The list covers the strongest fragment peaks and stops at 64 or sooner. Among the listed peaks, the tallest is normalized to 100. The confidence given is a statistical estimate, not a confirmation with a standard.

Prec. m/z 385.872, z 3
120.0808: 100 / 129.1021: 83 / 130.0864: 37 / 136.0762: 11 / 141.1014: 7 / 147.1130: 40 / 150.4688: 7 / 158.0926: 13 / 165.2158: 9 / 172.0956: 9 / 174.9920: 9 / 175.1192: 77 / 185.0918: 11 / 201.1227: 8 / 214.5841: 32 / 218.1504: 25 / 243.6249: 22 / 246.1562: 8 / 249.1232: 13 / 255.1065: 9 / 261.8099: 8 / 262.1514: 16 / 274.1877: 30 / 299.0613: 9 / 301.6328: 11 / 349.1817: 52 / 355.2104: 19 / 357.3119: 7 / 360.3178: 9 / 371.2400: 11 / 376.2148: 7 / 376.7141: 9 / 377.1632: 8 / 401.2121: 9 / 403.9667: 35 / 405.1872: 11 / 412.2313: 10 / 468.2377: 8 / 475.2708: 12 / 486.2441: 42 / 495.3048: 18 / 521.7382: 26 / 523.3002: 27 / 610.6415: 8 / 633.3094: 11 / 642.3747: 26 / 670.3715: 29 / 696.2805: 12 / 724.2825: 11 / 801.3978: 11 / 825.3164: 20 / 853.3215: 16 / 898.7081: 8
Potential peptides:
#1 RPTPAFHSSR: confident
PTMs: none
Formula: C50H78N18O14
Explained intensity: 44%
Organism: Mus musculus
Precursor neutral mass: 1154.594 Da
Order taken from the database: R1-T3, P4-A5
Identified fragments:
120.0808 Imm-F
158.0926 y1-17
175.1192 y1
243.6249 y4^2
262.1514 y2
349.1817 y3
355.2104 b3
468.2377 y4-18
486.2441 y4
495.3048 a5
523.3002 b5
633.3094 y5
642.3747 a6
670.3715 b6
801.3978 y7

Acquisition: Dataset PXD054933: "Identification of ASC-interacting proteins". Species sampled: Mus musculus. Recorded for this sample: material: bone marrow-derived macrophages; genotype: Asc knockout; treatment: LPS plus ATP; dose: LPS 500 ng/mL, ATP 5 mM; extract: anti-ASC immunoprecipitation. Protease used: trypsin. The spectra come from Q Exactive HF, and fragmentation was by HCD.